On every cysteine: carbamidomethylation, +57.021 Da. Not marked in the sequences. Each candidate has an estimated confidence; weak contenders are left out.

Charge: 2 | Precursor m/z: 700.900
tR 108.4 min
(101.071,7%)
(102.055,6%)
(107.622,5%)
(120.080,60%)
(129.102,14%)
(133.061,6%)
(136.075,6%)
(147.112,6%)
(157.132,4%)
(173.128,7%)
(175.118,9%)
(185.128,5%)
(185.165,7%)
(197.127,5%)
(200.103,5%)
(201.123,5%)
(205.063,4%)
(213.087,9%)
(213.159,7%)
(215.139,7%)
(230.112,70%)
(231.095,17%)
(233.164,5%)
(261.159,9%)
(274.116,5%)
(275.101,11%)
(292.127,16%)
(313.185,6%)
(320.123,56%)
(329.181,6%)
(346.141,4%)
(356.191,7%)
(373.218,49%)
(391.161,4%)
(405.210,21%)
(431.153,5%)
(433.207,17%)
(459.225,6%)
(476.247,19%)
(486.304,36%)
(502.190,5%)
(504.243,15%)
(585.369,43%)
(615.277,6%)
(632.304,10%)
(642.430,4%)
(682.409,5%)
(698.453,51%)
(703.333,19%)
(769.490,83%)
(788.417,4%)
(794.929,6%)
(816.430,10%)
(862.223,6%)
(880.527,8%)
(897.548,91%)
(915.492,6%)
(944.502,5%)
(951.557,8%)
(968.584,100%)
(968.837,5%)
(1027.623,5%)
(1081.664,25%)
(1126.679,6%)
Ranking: {"N(deam)GFLAQAIVLPTR": 0.98}
Modifications: deamidation on N1
Molecular formula: C64H105N17O18
Calculated monoisotopic mass: 1399.7824 Da
Explained intensity: 75%
Measured neutral mass: 1399.785 Da
Order taken from the database: N1-F3, P11-T12
Peak assignments: y1 (175.118), y3 (373.218), y4 (486.304), y5 (585.369), y6 (698.453), y7 (769.490), y8 (897.548), y9 (968.584), y10 (1081.664), b3 (320.123), b4 (433.207), b5 (504.243), b6 (632.304), b7 (703.333), b9 (915.492), y3-17 (356.191), y8-17 (880.527), y9-17 (951.557), b6-17 (615.277), a3 (292.127), a4 (405.210), a5 (476.247), int(LA-28) (157.132), int(LA) (185.128), int(IV-28) (185.165), int(AQ) (200.103), int(IV) (213.159), int(FL-28) (233.164), int(FL) (261.159), int(LAQ) (313.185), immonium Q (101.071), immonium F (120.080)

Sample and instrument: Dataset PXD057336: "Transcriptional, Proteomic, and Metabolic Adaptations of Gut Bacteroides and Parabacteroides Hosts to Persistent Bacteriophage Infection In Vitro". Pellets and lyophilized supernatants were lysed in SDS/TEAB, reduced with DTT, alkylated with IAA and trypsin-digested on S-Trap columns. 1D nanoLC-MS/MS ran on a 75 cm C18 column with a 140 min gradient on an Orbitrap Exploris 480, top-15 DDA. Proteins were proteolysed with trypsin. The instrument was Orbitrap Exploris 480, and the fragmentation method was HCD.